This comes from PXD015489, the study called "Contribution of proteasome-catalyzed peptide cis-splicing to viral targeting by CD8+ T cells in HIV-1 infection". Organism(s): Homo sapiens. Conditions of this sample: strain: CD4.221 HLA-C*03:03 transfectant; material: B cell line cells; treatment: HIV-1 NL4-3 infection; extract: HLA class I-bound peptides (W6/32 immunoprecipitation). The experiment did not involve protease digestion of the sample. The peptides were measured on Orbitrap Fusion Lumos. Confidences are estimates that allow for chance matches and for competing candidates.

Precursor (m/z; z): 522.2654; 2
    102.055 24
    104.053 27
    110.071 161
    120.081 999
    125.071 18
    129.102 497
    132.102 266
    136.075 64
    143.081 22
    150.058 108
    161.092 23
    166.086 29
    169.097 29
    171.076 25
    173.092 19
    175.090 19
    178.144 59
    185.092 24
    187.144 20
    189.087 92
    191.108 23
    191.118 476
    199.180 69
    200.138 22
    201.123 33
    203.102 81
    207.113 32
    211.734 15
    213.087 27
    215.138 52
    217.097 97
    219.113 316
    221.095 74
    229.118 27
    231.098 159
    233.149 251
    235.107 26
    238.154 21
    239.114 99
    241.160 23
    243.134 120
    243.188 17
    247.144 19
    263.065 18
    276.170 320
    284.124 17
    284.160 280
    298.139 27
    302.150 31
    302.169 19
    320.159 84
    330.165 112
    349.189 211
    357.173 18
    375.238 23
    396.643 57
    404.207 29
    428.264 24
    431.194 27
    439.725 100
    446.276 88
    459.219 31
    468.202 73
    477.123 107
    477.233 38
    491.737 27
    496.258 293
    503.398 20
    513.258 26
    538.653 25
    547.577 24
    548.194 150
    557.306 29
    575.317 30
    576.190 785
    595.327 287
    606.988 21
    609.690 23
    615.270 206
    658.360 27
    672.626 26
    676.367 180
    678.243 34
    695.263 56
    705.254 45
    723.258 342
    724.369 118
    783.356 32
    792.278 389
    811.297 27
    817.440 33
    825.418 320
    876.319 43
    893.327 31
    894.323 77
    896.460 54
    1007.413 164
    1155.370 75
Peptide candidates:
1) FATEVFKAM, 99%
Modifications: none
Formula: C49H74N10O13S
Theoretical neutral mass: 1042.5158 Da
Explained intensity: 37%
Bonds covered: 8 of 8
Protein: Dihydropyrimidine dehydrogenase [NADP(+)] (DPYD, Q12882)
Position in protein: 158-166
Order not shown by the fragments: none
Fragment assignments: 120.081 imm. F, 191.118 a2, 825.418 y7, 219.113 b2, 496.258 y4, 595.327 y5, 349.189 y3, 724.369 y6, 330.165 int TEV, 150.058 y1, 439.725 y8-H2O^2, 446.276 int VFKA, 320.159 b3, 221.095 y2, 896.460 y8, 477.233 int TEVF, 302.150 b3-H2O, 404.207 y7-H2O^2, 104.053 imm. M, 431.194 b4-H2O, 513.258 precursor-H2O^2, 102.055 imm. E, 375.238 int VFK